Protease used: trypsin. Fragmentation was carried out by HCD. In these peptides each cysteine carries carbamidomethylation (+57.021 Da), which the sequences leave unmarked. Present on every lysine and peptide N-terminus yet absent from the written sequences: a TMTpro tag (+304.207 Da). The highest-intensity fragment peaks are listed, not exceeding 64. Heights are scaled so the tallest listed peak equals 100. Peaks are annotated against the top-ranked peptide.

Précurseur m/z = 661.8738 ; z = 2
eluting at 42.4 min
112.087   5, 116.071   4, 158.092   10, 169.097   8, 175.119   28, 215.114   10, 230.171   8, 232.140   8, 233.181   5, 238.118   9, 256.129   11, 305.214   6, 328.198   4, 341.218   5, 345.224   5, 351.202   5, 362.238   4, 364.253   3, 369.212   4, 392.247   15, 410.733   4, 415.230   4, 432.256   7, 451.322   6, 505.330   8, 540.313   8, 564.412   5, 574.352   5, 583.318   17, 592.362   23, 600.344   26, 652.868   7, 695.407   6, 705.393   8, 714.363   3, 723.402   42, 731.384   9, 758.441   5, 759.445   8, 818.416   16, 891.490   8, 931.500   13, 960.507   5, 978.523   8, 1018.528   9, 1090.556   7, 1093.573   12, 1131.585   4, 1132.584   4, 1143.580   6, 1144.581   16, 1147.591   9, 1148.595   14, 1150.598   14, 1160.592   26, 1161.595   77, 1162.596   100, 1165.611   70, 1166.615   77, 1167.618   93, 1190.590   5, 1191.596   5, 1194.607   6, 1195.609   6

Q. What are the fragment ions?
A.
112.087 → Imm-R-NH3
158.092 → y1-NH3
175.119 → y1
215.114 → y2-NH3
232.140 → y2
238.118 → PAS-H2O internal
256.129 → PAS internal
305.214 → cleaved tag
328.198 → y3-NH3
345.224 → y3
364.253 → a1
369.212 → PASL internal
392.247 → b1
415.230 → y4-NH3
432.256 → y4
505.330 → b2
574.352 → b3-H2O
583.318 → y6-NH3
592.362 → b3
600.344 → y6
652.868 → precursor-H2O++
695.407 → a4
705.393 → b4-H2O
714.363 → y7-NH3
723.402 → b4
731.384 → y7
818.416 → y8
891.490 → b6
931.500 → y9
960.507 → b7-H2O
978.523 → b7

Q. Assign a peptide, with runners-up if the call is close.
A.
- SLSMPASLGR (0.99)

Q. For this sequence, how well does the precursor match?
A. -1.4 ppm, based on a calculated m/z of 661.8747.